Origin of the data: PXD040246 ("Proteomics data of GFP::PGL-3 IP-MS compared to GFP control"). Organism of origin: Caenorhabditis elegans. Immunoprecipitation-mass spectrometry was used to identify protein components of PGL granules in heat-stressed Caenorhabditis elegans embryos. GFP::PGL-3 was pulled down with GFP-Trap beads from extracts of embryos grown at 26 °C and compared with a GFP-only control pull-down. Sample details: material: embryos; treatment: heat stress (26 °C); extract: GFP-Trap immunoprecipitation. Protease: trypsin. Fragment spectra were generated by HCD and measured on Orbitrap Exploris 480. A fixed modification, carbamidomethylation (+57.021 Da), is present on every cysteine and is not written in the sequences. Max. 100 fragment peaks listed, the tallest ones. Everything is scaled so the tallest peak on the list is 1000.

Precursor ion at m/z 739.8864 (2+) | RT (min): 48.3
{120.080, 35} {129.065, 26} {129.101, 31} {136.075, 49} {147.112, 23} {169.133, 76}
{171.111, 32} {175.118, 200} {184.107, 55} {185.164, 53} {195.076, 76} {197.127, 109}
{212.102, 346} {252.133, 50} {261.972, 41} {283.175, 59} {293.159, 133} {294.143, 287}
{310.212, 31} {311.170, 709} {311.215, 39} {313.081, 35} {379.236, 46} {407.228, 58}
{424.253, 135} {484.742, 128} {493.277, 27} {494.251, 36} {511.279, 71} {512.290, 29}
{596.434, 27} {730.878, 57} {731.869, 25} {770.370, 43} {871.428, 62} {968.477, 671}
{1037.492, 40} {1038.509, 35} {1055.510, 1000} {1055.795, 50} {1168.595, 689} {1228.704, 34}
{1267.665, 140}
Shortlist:
1) NPVISPTGYIFDR	high, 99%
PTMs: none; Molecular formula: C68H103N17O20; Theoretical neutral mass: 1477.7565 Da; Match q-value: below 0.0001; Taxon: Caenorhabditis elegans; Measured neutral mass: 1477.758 Da; Stretches of unproven order: N1-P2, T7-D12
Identified fragments: 1055.510 y9, 311.170 b3, 1168.595 y10, 968.477 y8, 212.102 b2, 294.143 b3-NH3, 175.118 y1, 1267.665 y11, 424.253 b4, 293.159 b3-H2O, 484.742 y8++, 197.127 int PV, 169.133 int PV-CO, 195.076 b2-NH3, 871.428 y7, 283.175 a3, 407.228 b4-NH3, 730.878 precursor-H2O++, 184.107 a2, 136.075 imm. Y, 1037.492 y9-H2O, 120.080 imm. F, 310.212 int PVI, 493.277 b5-H2O